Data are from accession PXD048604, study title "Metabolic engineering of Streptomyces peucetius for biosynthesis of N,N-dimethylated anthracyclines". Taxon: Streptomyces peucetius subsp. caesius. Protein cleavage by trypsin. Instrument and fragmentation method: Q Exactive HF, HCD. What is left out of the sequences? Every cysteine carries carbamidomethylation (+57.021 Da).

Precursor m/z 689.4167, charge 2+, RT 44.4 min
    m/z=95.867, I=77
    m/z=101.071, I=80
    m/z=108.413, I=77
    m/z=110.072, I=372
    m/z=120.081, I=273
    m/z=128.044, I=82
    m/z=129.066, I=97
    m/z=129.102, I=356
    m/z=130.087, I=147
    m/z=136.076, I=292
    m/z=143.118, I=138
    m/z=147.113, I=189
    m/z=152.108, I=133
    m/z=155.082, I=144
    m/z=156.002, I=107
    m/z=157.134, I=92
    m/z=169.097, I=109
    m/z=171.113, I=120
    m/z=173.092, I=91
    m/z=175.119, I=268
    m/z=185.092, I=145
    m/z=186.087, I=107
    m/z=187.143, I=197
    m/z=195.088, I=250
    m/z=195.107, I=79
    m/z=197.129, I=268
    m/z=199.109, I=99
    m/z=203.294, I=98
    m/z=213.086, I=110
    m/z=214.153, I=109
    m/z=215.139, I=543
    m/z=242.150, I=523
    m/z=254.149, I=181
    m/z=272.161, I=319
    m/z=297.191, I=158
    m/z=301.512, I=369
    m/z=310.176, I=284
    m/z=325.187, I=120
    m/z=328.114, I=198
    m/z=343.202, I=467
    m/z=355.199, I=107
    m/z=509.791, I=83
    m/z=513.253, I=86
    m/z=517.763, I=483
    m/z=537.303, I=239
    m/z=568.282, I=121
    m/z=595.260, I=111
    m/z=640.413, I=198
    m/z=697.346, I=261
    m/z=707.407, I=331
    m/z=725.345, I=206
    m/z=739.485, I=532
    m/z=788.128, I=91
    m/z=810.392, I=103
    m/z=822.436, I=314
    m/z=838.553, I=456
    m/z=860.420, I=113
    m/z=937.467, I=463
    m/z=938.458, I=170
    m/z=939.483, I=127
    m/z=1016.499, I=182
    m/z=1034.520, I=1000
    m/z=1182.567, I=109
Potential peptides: {"GAGPEKVVALALPR": "fairly confident, 90%"}
PTMs: none; Intensity explained: 13%; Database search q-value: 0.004; Species: Streptomyces peucetius; Measured neutral mass: 1376.819 Da; Stretches of unproven order: G1-A2, P4-K6, A9-P13
Labelled peaks:
175.119	y1+ +R
640.413	y6+
739.485	y7+ +V
838.553	y8+ +V
129.066	b2+ +GA
186.087	b3+ +G
101.071	a2+